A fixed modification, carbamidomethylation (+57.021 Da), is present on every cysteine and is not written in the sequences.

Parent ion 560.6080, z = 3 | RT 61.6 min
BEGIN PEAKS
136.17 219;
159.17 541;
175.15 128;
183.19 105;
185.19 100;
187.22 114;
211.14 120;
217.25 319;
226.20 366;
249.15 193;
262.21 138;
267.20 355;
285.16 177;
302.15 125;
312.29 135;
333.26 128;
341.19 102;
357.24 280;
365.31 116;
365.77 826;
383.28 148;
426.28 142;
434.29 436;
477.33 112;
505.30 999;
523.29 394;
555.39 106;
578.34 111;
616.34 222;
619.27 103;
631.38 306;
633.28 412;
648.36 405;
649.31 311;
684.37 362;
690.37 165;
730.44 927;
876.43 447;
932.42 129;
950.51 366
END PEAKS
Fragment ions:
* 175.15 = y1+
* 333.26 = y3+
* 434.29 = y4+
* 505.30 = y5+
* 633.28 = y6+
* 730.44 = y7+
* 365.77 = y7++
* 267.20 = b2+
* 477.33 = b4+
* 578.34 = b5+
* 950.51 = b8+
* 616.34 = y6-NH3+
* 249.15 = b2-H2O+
* 631.38 = b6-H2O+
* 159.17 = imm(W)
Best match: EHPLTAWDPQATTGR (near certain)
Modifications: none | Theoretical neutral mass: 1678.8063 Da | Error: -2.5 ppm | Bond coverage: 9 of 14 | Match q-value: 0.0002 | Precursor neutral mass: 1678.802 Da | Residues whose order the peaks leave open: E1-H2, P3-L4, A6-D8, T13-G14

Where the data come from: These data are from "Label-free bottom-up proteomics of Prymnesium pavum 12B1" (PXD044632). Sampled organism(s): Prymnesium parvum. The sample: strain: 12B1; material: lyophilized cell pellet; extract: tryptic peptides (urea/SDS lysate). Enzymatic digestion was performed using trypsin. Spectra were acquired by HCD fragmentation; the instrument was Orbitrap Fusion. Fragment masses are of low resolution, good to about 0.5 m/z.